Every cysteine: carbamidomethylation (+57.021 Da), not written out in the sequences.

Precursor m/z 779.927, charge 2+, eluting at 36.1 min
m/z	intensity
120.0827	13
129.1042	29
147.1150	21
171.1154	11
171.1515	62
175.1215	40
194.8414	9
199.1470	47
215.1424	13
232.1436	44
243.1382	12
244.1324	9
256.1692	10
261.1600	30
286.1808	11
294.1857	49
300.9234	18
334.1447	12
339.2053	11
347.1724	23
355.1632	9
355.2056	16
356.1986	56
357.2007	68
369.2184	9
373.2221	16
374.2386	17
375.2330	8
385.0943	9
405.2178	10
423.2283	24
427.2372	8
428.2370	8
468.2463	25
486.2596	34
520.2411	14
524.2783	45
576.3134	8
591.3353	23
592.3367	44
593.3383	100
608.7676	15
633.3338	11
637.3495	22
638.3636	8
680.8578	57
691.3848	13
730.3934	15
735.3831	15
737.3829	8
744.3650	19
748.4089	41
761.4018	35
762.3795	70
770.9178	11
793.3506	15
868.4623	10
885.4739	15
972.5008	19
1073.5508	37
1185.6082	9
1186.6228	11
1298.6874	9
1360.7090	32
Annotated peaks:
147.1150	y(1) +K
261.1600	y(2) +N
374.2386	y(3) +L
691.3848	y(6) +PGY
748.4089	y(7) +G
885.4739	y(8) +H
972.5008	y(9) +S
1073.5508	y(10) +T
1186.6228	y(11) +I
637.3495	y(12)(2+) +S
1360.7090	y(13) +S
680.8578	y(13)(2+)
730.3934	y(14)(2+) +V
199.1470	b(2) +VV
286.1808	b(3) +S
868.4623	b(9)
1185.6082	b(12) +PGY
1298.6874	b(13) +L
129.1042	y(1)-H2O
244.1324	y(2)-NH3
355.2056	b(4)-H2O
171.1515	a(2)
770.9178	precursor-H2O(2+)
Candidate: VVSSITSHGPGYLNK
Probability correct: 99%
Also possible: none in contention
Formula: C69H111N19O22 | Theoretical neutral mass: 1557.8151 Da | Share of listed intensity explained: 36% | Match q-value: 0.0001 | Neutral mass: 1557.839 Da | Residues whose order the peaks leave open: P10-Y12

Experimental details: Experimental condition: material: bacterial cells; medium: meat simulation medium; time: exponential growth phase. Digest: trypsin. The spectra come from Q Exactive HF-X, and fragmentation was by HCD.